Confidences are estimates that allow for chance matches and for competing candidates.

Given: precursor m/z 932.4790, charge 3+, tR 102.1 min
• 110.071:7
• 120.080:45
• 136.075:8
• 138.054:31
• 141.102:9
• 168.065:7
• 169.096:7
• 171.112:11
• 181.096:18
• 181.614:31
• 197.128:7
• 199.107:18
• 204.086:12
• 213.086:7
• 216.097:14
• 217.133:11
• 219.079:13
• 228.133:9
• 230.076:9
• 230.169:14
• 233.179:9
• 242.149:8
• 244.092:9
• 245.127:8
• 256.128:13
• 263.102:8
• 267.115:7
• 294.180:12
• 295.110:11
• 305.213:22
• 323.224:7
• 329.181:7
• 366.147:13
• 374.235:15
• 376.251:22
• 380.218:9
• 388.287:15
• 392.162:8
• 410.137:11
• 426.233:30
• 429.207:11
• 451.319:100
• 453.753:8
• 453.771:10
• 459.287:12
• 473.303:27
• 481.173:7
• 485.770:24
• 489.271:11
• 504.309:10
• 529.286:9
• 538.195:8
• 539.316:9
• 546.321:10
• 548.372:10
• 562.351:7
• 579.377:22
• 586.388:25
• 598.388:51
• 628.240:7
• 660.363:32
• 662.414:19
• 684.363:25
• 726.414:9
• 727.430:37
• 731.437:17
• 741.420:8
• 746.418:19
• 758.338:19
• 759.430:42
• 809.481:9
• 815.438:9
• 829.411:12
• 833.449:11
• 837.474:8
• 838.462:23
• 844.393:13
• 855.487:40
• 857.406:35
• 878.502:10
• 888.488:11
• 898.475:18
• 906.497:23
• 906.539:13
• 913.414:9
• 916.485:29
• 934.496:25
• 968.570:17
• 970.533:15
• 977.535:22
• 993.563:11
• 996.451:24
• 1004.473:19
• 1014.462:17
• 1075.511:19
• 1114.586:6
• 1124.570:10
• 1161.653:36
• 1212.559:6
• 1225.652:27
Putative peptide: (+304.21)-S(+79.97)VLC(+57.02)STPTINIPASPFM(+15.99)QK(+304.21) 0.90
Monoisotopic mass: 2794.4296 Da; Mass error: -5.1 ppm; Intensity explained: 37%; Taxon: Homo sapiens; Observed mass: 2794.415 Da; Stretches of unproven order: S1-L3, S5-I11, P12-A13, P15-F16
Peak labels:
451.319 y1
579.377 y2
726.414 y3
970.533 y5
485.770 y5++
529.286 y6++
1225.652 y8
684.363 b3
844.393 b4
562.351 y2-NH3
662.414 y3-CH4SO
809.481 y4-CH4SO
906.539 y5-CH4SO
453.771 y5-CH4SO++
993.563 y6-CH4SO
1161.653 y8-CH4SO
473.303 b2-H3PO4
586.388 b3-H3PO4
746.418 b4-H3PO4
833.449 b5-H3PO4
913.414 b5-H2O
934.496 b6-H3PO4
1014.462 b6-H2O
1212.559 b8-H2O
256.128 int(PAS)
329.181 int(TIN)
392.162 int(PFM(+15.99))
426.233 int(PTIN)
539.316 int(PTINI)
120.080 imm(F)
305.213 whole tag

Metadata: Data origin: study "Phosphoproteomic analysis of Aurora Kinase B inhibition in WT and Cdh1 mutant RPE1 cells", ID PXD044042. This one is from Homo sapiens. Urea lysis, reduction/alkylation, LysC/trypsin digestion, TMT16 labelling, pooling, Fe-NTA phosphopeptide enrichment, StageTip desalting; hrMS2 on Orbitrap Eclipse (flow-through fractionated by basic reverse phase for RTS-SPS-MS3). Sample details: strain: RPE1; material: cells; tmt mix: wild type and Cdh1 mutant, barasertib and untreated. The digestion used trypsin. Acquisition details: instrument Orbitrap Eclipse, fragmentation HCD.